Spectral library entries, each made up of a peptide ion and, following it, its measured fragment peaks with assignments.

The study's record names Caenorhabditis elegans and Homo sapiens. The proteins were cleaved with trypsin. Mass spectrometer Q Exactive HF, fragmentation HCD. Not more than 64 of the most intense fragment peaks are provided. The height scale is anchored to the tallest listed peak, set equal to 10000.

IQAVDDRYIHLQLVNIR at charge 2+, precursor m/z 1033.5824
picco 143.118: 569 internal-AV-CO
picco 147.113: 1277
picco 169.134: 582
picco 171.114: 697 internal-AV
picco 175.119: 4127 y1+
picco 183.150: 649
picco 187.109: 527
picco 199.180: 727
picco 200.103: 1126 internal-QA
picco 200.140: 799 internal-NI-CO
picco 201.123: 847
picco 213.087: 889
picco 223.156: 625
picco 228.135: 1058 internal-NI
picco 242.151: 2146 b2+
picco 244.094: 558
picco 258.145: 687
picco 258.380: 574
picco 258.507: 741
picco 288.203: 1123 y2+
picco 313.187: 1731 b3+
picco 326.174: 586
picco 358.123: 1163
picco 385.221: 776 y3-NH3+
picco 402.246: 617 y3+
picco 606.312: 1293 b10++
picco 614.401: 742 y5+
picco 662.854: 834 b11++
picco 704.427: 741
picco 712.927: 7592 y11++
picco 726.884: 1651 b12++
picco 742.457: 793 y6+
picco 761.931: 949 y12-NH3++
picco 770.443: 10000 y12++
picco 783.431: 1680 b13++
picco 798.422: 623 b7+
picco 828.454: 678
picco 832.971: 495 b14++
picco 833.460: 824
picco 855.544: 782 y7+
picco 889.982: 1000 b15++
picco 890.473: 771
picco 905.471: 548
picco 913.009: 641 y15++
picco 934.475: 517
picco 992.606: 1521 y8+
picco 1003.580: 556
picco 1004.064: 764
picco 1016.079: 555
picco 1016.546: 1210
picco 1017.061: 654
picco 1024.582: 2800 prec-H2O++
picco 1025.073: 5168 prec-NH3++
picco 1074.564: 836 b9+
picco 1105.682: 603 y9+
picco 1127.530: 586
picco 1128.553: 532
picco 1268.748: 1297 y10+
picco 1339.638: 558
picco 1452.747: 545 b12+
picco 1637.864: 665 y13-NH3+
picco 1864.067: 694
picco 1865.007: 611
picco 1910.081: 565
ID confidence: 0.99

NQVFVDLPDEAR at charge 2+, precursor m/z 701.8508
picco 101.071: 1230 immonium Q
picco 102.056: 836 immonium E
picco 110.072: 1100
picco 120.081: 1003 immonium F
picco 128.082: 498
picco 129.066: 591
picco 129.102: 1617
picco 130.087: 1254
picco 132.077: 1237
picco 136.076: 3145
picco 143.118: 984
picco 147.077: 536
picco 147.113: 2671
picco 157.061: 1003
picco 159.077: 517
picco 169.098: 524
picco 171.113: 1083
picco 173.128: 648
picco 175.071: 647
picco 175.120: 1105 y1+
picco 187.071: 465
picco 187.144: 818
picco 197.129: 457
picco 199.108: 453
picco 200.140: 465
picco 201.124: 1032
picco 213.087: 1206
picco 215.138: 902
picco 223.108: 1304
picco 226.083: 1172 b2-NH3+
picco 228.098: 1206
picco 237.123: 10000
picco 242.150: 909
picco 243.109: 3000 b2+
picco 244.166: 568
picco 246.156: 500 y2+
picco 251.103: 1031
picco 254.150: 500
picco 258.145: 581
picco 260.197: 756
picco 265.118: 2386
picco 315.131: 747
picco 326.172: 944
picco 331.176: 2549
picco 334.140: 1256
picco 342.177: 1359 b3+
picco 349.187: 866
picco 352.152: 781
picco 375.198: 509 y3+
picco 462.270: 797
picco 528.249: 907
picco 587.283: 625 y5+
picco 674.353: 2352
picco 684.364: 479
picco 775.401: 1049
picco 779.906: 1071
picco 815.397: 791 y7+
picco 829.443: 807
picco 888.485: 482
picco 914.454: 557 y8+
picco 1061.530: 1359 y9+
picco 1138.579: 673
picco 1160.592: 731 y10+
picco 1299.619: 528
ID confidence: 0.99

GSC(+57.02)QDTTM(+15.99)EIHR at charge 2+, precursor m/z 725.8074
picco 110.072: 1495 immonium H
picco 115.088: 1133
picco 116.082: 1082
picco 117.102: 1656
picco 120.081: 1214
picco 129.103: 7710
picco 130.086: 2943
picco 133.043: 6112 immonium C(cam)
picco 136.076: 1473
picco 144.077: 1642
picco 145.061: 1272 b2+
picco 147.113: 6853
picco 158.092: 1122 y1-NH3+
picco 159.099: 1110
picco 175.119: 10000 y1+
picco 178.064: 1611
picco 186.088: 1248
picco 196.071: 1450
picco 198.087: 1221
picco 201.123: 2011
picco 210.063: 1555
picco 226.119: 1220
picco 234.144: 1542
picco 244.166: 3645
picco 256.129: 2717
picco 258.143: 1359
picco 260.106: 2817
picco 276.064: 1089
picco 286.139: 1766
picco 287.080: 3499 b3-H2O+
picco 289.095: 2211
picco 294.180: 2128
picco 305.092: 1192 b3+
picco 312.179: 5848 y2+
picco 333.086: 2368
picco 351.203: 8512
picco 358.209: 1116
picco 375.132: 1877
picco 387.094: 1118
picco 419.194: 1135
picco 425.261: 1724 y3+
picco 432.156: 3108
picco 452.157: 2266
picco 466.232: 5009
picco 480.155: 1833
picco 533.240: 1170
picco 541.298: 1365
picco 551.232: 3390
picco 554.302: 1684 y4+
picco 621.780: 1564
picco 626.259: 6012
picco 634.315: 1209
picco 637.339: 1873 y5-CH4SO+
picco 661.359: 1353
picco 701.342: 1261 y5+
picco 707.332: 8013
picco 738.382: 1636
picco 802.378: 1794 y6+
picco 839.441: 3603 y7-CH4SO+
picco 903.431: 2002 y7+
picco 954.460: 4204 y8-CH4SO+
picco 1018.469: 3208 y8+
picco 1082.515: 2334
picco 1146.517: 1172 y9+
ID confidence: 0.99

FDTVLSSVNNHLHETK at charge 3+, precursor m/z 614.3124
picco 129.102: 4651 y1-H2O+
picco 130.087: 2586 y1-NH3+
picco 136.076: 4697
picco 141.102: 2072
picco 145.061: 1882
picco 147.113: 4603 y1+
picco 155.118: 1288
picco 159.113: 1385
picco 169.097: 1559
picco 169.133: 1488
picco 171.113: 1092
picco 173.129: 8138
picco 175.119: 3044
picco 183.113: 1740
picco 185.165: 10000
picco 187.107: 1929
picco 191.118: 1218
picco 197.129: 1108
picco 199.072: 1137
picco 199.181: 3223
picco 201.124: 7000
picco 213.160: 5010
picco 217.100: 3941
picco 227.176: 3736
picco 228.134: 1192
picco 235.108: 6236 a2+
picco 248.161: 5100 y2+
picco 263.103: 9174 b2+
picco 267.109: 2101
picco 270.145: 3818
picco 298.140: 3315 internal-DTV-H2O
picco 316.150: 1175 internal-DTV
picco 346.140: 5185 b3-H2O+
picco 359.192: 1801 y3-H2O+
picco 364.150: 3862 b3+
picco 377.200: 1460 y3+
picco 417.213: 1469
picco 452.215: 2382
picco 473.255: 2114
picco 508.774: 2340
picco 514.263: 3277 y4+
picco 546.286: 1138 y9++
picco 558.310: 1177
picco 589.801: 1547 y10++
picco 602.366: 1562
picco 624.810: 1156
picco 627.348: 1612 y5+
picco 633.316: 4513 y11++
picco 641.821: 1171
picco 681.345: 1203 y12-NH3++
picco 689.859: 3249 y12++
picco 717.400: 2405
picco 752.365: 2203
picco 764.415: 1177
picco 813.909: 1363
picco 830.472: 2421
picco 848.451: 2167
picco 878.449: 1504 y7+
picco 903.425: 2797
picco 945.502: 2710
picco 992.491: 2269 y8+
picco 1016.540: 9231
picco 1178.594: 1302 y10+
picco 1265.627: 2599 y11+
ID confidence: 0.99